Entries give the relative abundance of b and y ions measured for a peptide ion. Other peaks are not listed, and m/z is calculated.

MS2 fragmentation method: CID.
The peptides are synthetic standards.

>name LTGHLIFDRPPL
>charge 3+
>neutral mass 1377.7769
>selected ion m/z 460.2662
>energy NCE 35
1. 215.14	12 [b2+]
2. 229.15	2 [y2+]
3. 261.66	3 [b5++]
4. 299.17	1 [y5++]
5. 318.20	19 [b6++]
6. 326.21	11 [y3+]
7. 372.71	29 [y6++]
8. 391.73	7 [b7++]
9. 409.22	9 [b4+]
10. 429.25	7 [y7++]
11. 449.25	9 [b8++]
12. 482.31	10 [y4+]
13. 485.79	3 [y8++]
14. 522.30	20 [b5+]
15. 527.30	17 [b9++]
16. 554.32	7 [y9++]
17. 575.82	14 [b10++]
18. 582.83	99 [y10++]
19. 597.34	42 [y5+]
20. 624.35	8 [b11++]
21. 633.35	100 [y11++]
22. 635.39	19 [b6+]
23. 744.40	84 [y6+]
24. 782.46	1 [b7+]
25. 857.49	9 [y7+]
26. 970.57	5 [y8+]
$$$$

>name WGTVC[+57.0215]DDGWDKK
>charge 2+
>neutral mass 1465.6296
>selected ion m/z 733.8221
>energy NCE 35
1. 244.11	9 [b2+]
2. 275.21	37 [y2+]
3. 345.16	21 [b3+]
4. 390.23	10 [y3+]
5. 444.22	10 [b4+]
6. 512.21	10 [y8++]
7. 561.75	14 [y9++]
8. 576.31	7 [y4+]
9. 604.25	6 [b5+]
10. 612.27	42 [y10++]
11. 633.34	70 [y5+]
12. 640.78	56 [y11++]
13. 660.77	10 [b11++]
14. 719.28	37 [b6+]
15. 748.36	62 [y6+]
16. 834.31	46 [b7+]
17. 863.39	31 [y7+]
18. 891.33	2 [b8+]
19. 1023.42	100 [y8+]
20. 1077.41	5 [b9+]
21. 1122.49	32 [y9+]
22. 1192.44	85 [b10+]
23. 1223.54	10 [y10+]
24. 1280.56	11 [y11+]
25. 1320.53	19 [b11+]
$$$$

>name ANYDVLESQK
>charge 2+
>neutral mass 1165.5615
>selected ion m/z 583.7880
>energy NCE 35
1. 186.09	18 [b2+]
2. 275.17	3 [y2+]
3. 349.15	18 [b3+]
4. 362.20	50 [y3+]
5. 464.18	17 [b4+]
6. 491.25	83 [y4+]
7. 548.27	9 [y9++]
8. 563.25	44 [b5+]
9. 604.33	100 [y5+]
10. 676.33	26 [b6+]
11. 703.40	43 [y6+]
12. 805.37	28 [b7+]
13. 818.43	71 [y7+]
14. 892.40	3 [b8+]
15. 981.49	88 [y8+]
16. 1020.46	8 [b9+]
$$$$

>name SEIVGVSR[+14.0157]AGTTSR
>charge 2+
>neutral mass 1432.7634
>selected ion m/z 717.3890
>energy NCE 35
1. 217.08	13 [b2+]
2. 262.15	2 [y2+]
3. 330.17	16 [b3+]
4. 363.20	1 [y3+]
5. 381.71	2 [y7++]
6. 425.23	2 [y8++]
7. 429.23	3 [b4+]
8. 457.26	3 [b9++]
9. 464.25	4 [y4+]
10. 474.76	2 [y9++]
11. 486.26	7 [b5+]
12. 503.28	6 [y10++]
13. 521.27	14 [y5+]
14. 552.81	9 [y11++]
15. 585.32	7 [b6+]
16. 586.82	3 [b12++]
17. 592.30	31 [y6+]
18. 609.35	100 [y12++]
19. 630.33	4 [b13++]
20. 672.36	5 [b7+]
21. 673.87	6 [y13++]
22. 842.47	11 [b8+]
23. 849.45	2 [y8+]
24. 913.51	5 [b9+]
25. 948.52	2 [y9+]
26. 970.53	7 [b10+]
27. 1005.54	1 [y10+]
28. 1071.58	5 [b11+]
29. 1172.63	6 [b12+]
30. 1259.66	11 [b13+]
$$$$

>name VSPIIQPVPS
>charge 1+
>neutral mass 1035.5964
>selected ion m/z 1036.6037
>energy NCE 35
1. 397.24	2 [b4+]
2. 399.22	4 [y4+]
3. 510.33	7 [b5+]
4. 527.28	9 [y5+]
5. 638.39	40 [b6+]
6. 640.37	5 [y6+]
7. 735.44	3 [b7+]
8. 834.51	100 [b8+]
9. 850.50	31 [y8+]
10. 931.56	7 [b9+]
$$$$

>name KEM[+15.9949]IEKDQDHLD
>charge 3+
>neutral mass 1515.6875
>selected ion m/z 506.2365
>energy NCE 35
1. 247.13	8 [y2+]
2. 371.65	3 [y6++]
3. 384.19	3 [y3+]
4. 388.20	2 [b6++]
5. 405.18	1 [b3+]
6. 435.70	5 [y7++]
7. 445.72	5 [b7++]
8. 499.21	2 [y4+]
9. 500.22	12 [y8++]
10. 518.26	3 [b4+]
11. 556.76	1 [y9++]
12. 567.26	6 [b9++]
13. 627.27	33 [y5+]
14. 630.28	7 [y10++]
15. 635.79	100 [b10++]
16. 647.31	4 [b5+]
17. 692.33	5 [b11++]
18. 694.80	14 [y11++]
19. 742.30	7 [y6+]
20. 775.40	2 [b6+]
21. 870.40	2 [y7+]
$$$$

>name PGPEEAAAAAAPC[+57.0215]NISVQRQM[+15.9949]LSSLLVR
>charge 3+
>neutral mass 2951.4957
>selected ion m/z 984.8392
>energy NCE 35
1. 381.18	8 [b4+]
2. 394.26	1 [y7++]
3. 500.36	5 [y4+]
4. 510.22	7 [b5+]
5. 581.26	11 [b6+]
6. 587.39	3 [y5+]
7. 609.85	4 [y10++]
8. 652.29	15 [b7+]
9. 674.42	12 [y6+]
10. 723.33	22 [b8+]
11. 766.93	7 [y13++]
12. 787.50	16 [y7+]
13. 794.37	26 [b9+]
14. 823.47	4 [y14++]
15. 865.41	100 [b10+]
16. 880.50	11 [y15++]
17. 934.54	15 [y8+]
18. 936.44	74 [b11+]
19. 945.96	8 [b19++]
20. 960.51	8 [y16++]
21. 1009.04	99 [y17++]
22. 1009.99	14 [b20++]
23. 1033.49	11 [b12+]
24. 1044.56	70 [y18++]
25. 1062.60	37 [y9+]
26. 1083.51	26 [b21++]
27. 1115.59	85 [y20++]
28. 1140.05	14 [b22++]
29. 1151.11	3 [y21++]
30. 1183.57	7 [b23++]
31. 1186.63	74 [y22++]
32. 1193.53	4 [b13+]
33. 1218.70	27 [y10+]
34. 1222.15	49 [y23++]
35. 1227.08	7 [b24++]
36. 1283.62	5 [b25++]
37. 1286.67	15 [y24++]
38. 1307.57	3 [b14+]
39. 1340.17	11 [b26++]
40. 1346.76	23 [y11+]
41. 1351.19	3 [y25++]
42. 1399.72	4 [y26++]
43. 1420.65	1 [b15+]
44. 1428.23	5 [y27++]
45. 1445.83	12 [y12+]
46. 1532.86	8 [y13+]
47. 1645.94	1 [y14+]
48. 1759.98	1 [y15+]
49. 1920.02	5 [y16+]
50. 2017.07	1 [y17+]
$$$$

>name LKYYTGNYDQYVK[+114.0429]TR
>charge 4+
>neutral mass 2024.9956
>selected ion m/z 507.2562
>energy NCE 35
1. 175.12	2 [y1+]
2. 242.19	11 [b2+]
3. 259.66	12 [y3++]
4. 260.82	2 [y5+++]
5. 276.17	19 [y2+]
6. 284.66	1 [b4++]
7. 303.50	2 [y6+++]
8. 309.19	12 [y4++]
9. 335.18	16 [b5++]
10. 341.85	3 [y7+++]
11. 363.69	8 [b6++]
12. 390.72	12 [y5++]
13. 396.20	20 [y8+++]
14. 405.25	3 [b3+]
15. 420.72	14 [b7++]
16. 434.21	19 [y9+++]
17. 453.22	18 [y10+++]
18. 454.75	12 [y6++]
19. 486.90	28 [y11+++]
20. 502.25	1 [b8++]
21. 512.26	4 [y7++]
22. 518.30	76 [y3+]
23. 541.26	7 [y12+++]
24. 559.76	17 [b9++]
25. 568.31	13 [b4+]
26. 584.29	8 [b13+++]
27. 593.80	100 [y8++]
28. 595.61	41 [y13+++]
29. 617.37	32 [y4+]
30. 617.97	13 [b14+++]
31. 623.79	14 [b10++]
32. 638.31	34 [y14+++]
33. 650.82	60 [y9++]
34. 669.36	12 [b5+]
35. 679.33	67 [y10++]
36. 705.32	16 [b11++]
37. 726.38	8 [b6+]
38. 729.85	18 [y11++]
39. 754.86	2 [b12++]
40. 780.44	17 [y5+]
41. 811.38	2 [y12++]
42. 840.43	7 [b7+]
43. 908.49	1 [y6+]
44. 1118.52	3 [b9+]
$$$$

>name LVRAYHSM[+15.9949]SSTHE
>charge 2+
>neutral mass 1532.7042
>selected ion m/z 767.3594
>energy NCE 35
1. 285.12	31 [y2+]
2. 369.26	8 [b3+]
3. 386.17	5 [y3+]
4. 414.23	3 [b7++]
5. 440.30	11 [b4+]
6. 473.20	12 [y4+]
7. 531.26	4 [b9++]
8. 547.71	3 [y9++]
9. 560.23	9 [y5+]
10. 603.36	22 [b5+]
11. 693.83	62 [b12++]
12. 707.27	15 [y6+]
13. 710.82	32 [y12++]
14. 740.42	100 [b6+]
15. 794.30	30 [y7+]
16. 827.45	4 [b7+]
17. 931.36	18 [y8+]
18. 974.49	16 [b8+]
19. 1061.52	4 [b9+]
20. 1094.42	3 [y9+]
21. 1148.55	11 [b10+]
22. 1165.46	8 [y10+]
23. 1249.60	24 [b11+]
$$$$